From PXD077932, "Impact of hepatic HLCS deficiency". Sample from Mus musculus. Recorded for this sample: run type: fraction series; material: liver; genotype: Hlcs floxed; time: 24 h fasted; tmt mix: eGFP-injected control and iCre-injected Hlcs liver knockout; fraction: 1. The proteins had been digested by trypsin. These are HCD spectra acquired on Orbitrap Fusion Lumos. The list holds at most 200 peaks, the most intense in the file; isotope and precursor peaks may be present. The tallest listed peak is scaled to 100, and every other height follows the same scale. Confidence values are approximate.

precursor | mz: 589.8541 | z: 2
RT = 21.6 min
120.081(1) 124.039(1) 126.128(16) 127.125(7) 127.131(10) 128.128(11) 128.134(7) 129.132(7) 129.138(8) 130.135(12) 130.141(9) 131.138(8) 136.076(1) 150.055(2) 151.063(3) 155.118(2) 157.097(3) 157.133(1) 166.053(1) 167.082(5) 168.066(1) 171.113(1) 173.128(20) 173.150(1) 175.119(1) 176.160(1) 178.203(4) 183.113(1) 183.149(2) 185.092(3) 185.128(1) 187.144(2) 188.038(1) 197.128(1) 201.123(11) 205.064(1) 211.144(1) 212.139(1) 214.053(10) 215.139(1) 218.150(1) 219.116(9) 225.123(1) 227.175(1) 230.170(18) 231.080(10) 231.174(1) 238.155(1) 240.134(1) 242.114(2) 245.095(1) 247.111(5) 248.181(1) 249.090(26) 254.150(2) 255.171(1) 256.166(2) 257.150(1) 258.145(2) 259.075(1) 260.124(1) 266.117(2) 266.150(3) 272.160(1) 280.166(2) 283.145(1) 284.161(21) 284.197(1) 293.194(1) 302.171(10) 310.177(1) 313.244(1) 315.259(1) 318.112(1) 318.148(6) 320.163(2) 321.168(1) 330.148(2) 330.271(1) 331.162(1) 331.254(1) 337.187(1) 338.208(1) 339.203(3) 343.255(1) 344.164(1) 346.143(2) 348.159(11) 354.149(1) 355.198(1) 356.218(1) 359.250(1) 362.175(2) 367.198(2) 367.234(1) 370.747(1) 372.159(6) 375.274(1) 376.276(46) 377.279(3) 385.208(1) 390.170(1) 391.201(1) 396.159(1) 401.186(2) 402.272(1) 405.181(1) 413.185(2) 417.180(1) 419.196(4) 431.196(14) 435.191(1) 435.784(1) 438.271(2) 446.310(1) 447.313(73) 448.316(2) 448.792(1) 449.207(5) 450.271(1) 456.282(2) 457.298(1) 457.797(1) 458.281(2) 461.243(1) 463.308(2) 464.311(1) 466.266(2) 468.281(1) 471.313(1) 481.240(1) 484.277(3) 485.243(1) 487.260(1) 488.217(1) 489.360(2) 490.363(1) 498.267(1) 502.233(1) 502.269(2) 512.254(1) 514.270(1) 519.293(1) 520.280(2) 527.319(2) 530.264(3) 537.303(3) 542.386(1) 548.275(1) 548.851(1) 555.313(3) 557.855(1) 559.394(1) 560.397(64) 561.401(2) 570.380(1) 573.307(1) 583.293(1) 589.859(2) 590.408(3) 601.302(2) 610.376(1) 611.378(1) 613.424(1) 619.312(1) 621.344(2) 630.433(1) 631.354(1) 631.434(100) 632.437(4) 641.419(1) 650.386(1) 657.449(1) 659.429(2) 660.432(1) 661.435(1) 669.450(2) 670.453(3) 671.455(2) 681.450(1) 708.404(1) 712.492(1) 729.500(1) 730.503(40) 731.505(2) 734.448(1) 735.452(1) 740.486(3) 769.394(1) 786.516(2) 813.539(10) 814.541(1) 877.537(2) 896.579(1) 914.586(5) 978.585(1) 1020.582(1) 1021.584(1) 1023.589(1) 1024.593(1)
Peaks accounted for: 126.128 tag reporter, 127.125 tag reporter, 127.131 tag reporter, 128.128 tag reporter, 128.134 tag reporter, 129.132 tag reporter, 129.138 tag reporter, 130.135 tag reporter, 130.141 tag reporter, 131.138 tag reporter, 157.133 internal-AL-CO, 171.113 internal-VA, 173.128 a2, 183.113 b2-H2O, 185.128 internal-AL, 187.144 internal-LT-CO, 197.128 internal-LT-H2O, 201.123 b2, 215.139 internal-LT, 219.116 internal-M[+15.9949]V-CO, 230.170 intact tag, 231.080 internal-TM[+15.9949]-H2O, 231.174 intact tag isotope, 247.111 internal-M[+15.9949]V, 249.090 internal-TM[+15.9949], 256.166 internal-ALA, 284.161 b3-H2O, 284.197 internal-VAL, 302.171 b3, 318.148 internal-M[+15.9949]VA, 330.148 internal-TM[+15.9949]V-H2O, 344.164 internal-LTM[+15.9949]-H2O, 348.159 internal-TM[+15.9949]V, 359.250 y1-NH3, 362.175 internal-LTM[+15.9949], 376.276 y1, 377.279 y1 isotope, 385.208 b4-CH4SO, 419.196 internal-TM[+15.9949]VA, 431.196 b4-H2O, 447.313 y2, 448.316 y2 isotope, 449.207 b4, 461.243 internal-LTM[+15.9949]V, 484.277 b5-CH4SO, 520.280 a5, 530.264 b5-H2O, 542.386 y3-H2O, 548.275 b5, 555.313 b6-CH4SO, 557.855 prec-CH4SO^2+, 560.397 y3, 561.401 y3 isotope, 589.859 prec^2+, 601.302 b6-H2O, 613.424 y4-H2O, 619.312 b6, 631.434 y4, 632.437 y4 isotope, 730.503 y5, 731.505 y5 isotope, 813.539 y6-CH4SO, 814.541 y6-CH4SO isotope, 877.537 y6, 914.586 y7-CH4SO, 978.585 y7
Candidate peptides:
#1 SLTM[+15.9949]VALAK[+229.1629] - almost certain
Mass error: -0.6 ppm
Bonds covered: 7 of 8
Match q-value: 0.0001
Protein's organism: Mus musculus
Measured neutral mass: 1177.694 Da
Order not shown by the fragments: S1-L2